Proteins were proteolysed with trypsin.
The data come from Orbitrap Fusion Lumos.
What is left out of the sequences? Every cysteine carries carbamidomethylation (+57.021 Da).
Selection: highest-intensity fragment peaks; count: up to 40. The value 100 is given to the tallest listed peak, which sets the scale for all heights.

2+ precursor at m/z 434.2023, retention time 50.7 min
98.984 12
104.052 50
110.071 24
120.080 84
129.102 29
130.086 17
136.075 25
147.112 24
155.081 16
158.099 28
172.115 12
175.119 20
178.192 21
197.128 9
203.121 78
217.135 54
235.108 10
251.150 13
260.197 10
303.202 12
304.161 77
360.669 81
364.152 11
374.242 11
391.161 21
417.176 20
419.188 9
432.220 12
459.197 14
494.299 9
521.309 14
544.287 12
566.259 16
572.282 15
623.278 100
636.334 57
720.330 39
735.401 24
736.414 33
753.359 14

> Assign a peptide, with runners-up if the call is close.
{"FPGFDER": "99%"}

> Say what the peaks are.
imm(F) 120.080, internal PG 155.081, y1 175.119, a2 217.135, y2 304.161, y6 2+ 360.669, internal PGFD 417.176, y3 419.188, y4 566.259, y5 623.278, y6 720.330

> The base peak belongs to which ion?
The m/z 623.278 peak is y5, meaning the last 5 residues (GFDER), charge 1+.